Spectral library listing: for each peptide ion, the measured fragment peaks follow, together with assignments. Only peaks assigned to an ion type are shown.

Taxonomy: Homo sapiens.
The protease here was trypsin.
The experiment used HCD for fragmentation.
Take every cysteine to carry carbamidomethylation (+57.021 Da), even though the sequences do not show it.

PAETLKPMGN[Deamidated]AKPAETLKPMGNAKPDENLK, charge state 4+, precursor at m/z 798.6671
- 129.102 = 999 [y1-H2O]
- 130.086 = 62 [y1-NH3]
- 141.102 = 296 [a2]
- 147.113 = 130 [y1]
- 169.097 = 310 [b2]
- 200.139 = 72 [int(AK)]
- 201.105 = 58 [int(PM-CO)]
- 213.086 = 74 [int(PD)]
- 229.100 = 50 [int(PM)]
- 242.186 = 101 [y2-H2O]
- 260.196 = 89 [y2]
- 284.123 = 51 [int(AET-H2O)]
- 298.139 = 380 [b3]
- 302.134 = 103 [int(AET)]
- 381.176 = 173 [b4-H2O]
- 399.186 = 342 [b4]
- 401.147 = 64 [int(PMGN[Deamidated])]
- 472.183 = 86 [int(PMGN[Deamidated]A)]
- 484.275 = 155 [a5]
- 494.260 = 232 [b5-H2O]
- 503.281 = 113 [y4]
- 512.270 = 265 [b5]
- 556.274 = 62 [b11++]
- 569.255 = 47 [int(PDENL)]
- 599.297 = 99 [int(PMGNAK)]
- 600.279 = 233 [int(PMGN[Deamidated]AK)]
- 620.319 = 62 [b12++]
- 640.366 = 290 [b6]
- 651.669 = 90 [y18+++]
- 652.006 = 140 [y18+++ isotope]
- 657.328 = 251 [y12++]
- 715.360 = 414 [y6]
- 721.371 = 51 [y13++]
- 884.451 = 42 [y16-NH3++]
- 914.486 = 47 [y8]
- 977.007 = 170 [y18++]
- 977.506 = 233 [y18++ isotope]
- 1111.544 = 146 [b11]
- 1221.623 = 46 [b12-H2O]
- 1239.636 = 220 [b12]
- 1313.651 = 451 [y12]
Estimated confidence: 99%

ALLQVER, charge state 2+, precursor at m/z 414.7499
- 157.133 = 533 [a2]
- 158.092 = 18 [y1-NH3]
- 175.119 = 163 [y1]
- 185.128 = 250 [b2]
- 199.180 = 55 [int(LL-CO)]
- 227.177 = 21 [int(LL)]
- 242.150 = 106 [int(LQ)]
- 257.141 = 30 [y4-H2O++]
- 266.146 = 11 [y4++]
- 287.135 = 23 [y2-NH3]
- 298.211 = 19 [b3]
- 304.161 = 66 [y2]
- 314.175 = 16 [y5-NH3++]
- 322.689 = 46 [y5++]
- 341.218 = 15 [int(LQV)]
- 386.203 = 32 [y3-NH3]
- 403.229 = 353 [y3]
- 513.277 = 104 [y4-H2O]
- 514.262 = 128 [y4-NH3]
- 531.288 = 566 [y4]
- 627.346 = 21 [y5-NH3]
- 644.372 = 999 [y5]
- 757.460 = 36 [y6]
Estimated confidence: 99%

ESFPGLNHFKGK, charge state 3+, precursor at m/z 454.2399
- 102.055 = 86 [a1]
- 110.072 = 165 [imm. H]
- 120.081 = 999 [imm. F]
- 129.102 = 217 [y1-H2O]
- 130.086 = 88 [y1-NH3]
- 147.113 = 111 [y1]
- 155.082 = 84 [int(PG)]
- 186.124 = 28 [y2-H2O]
- 189.087 = 46 [a2]
- 199.071 = 72 [b2-H2O]
- 204.135 = 118 [y2]
- 217.082 = 33 [b2]
- 252.110 = 24 [int(NH)]
- 268.167 = 13 [int(PGL)]
- 332.230 = 35 [y3]
- 333.191 = 192 [y9+++]
- 382.209 = 41 [int(PGLN)]
- 442.245 = 37 [y8-NH3++]
- 450.756 = 177 [y8++]
- 479.299 = 39 [y4]
- 490.773 = 93 [y9-NH3++]
- 499.283 = 597 [y9++]
- 519.268 = 34 [int(PGLNH)]
- 572.819 = 40 [y10++]
- 616.359 = 39 [y5]
- 666.334 = 50 [int(PGLNHF)]
- 730.403 = 48 [y6]
- 900.513 = 58 [y8]
Estimated confidence: 99%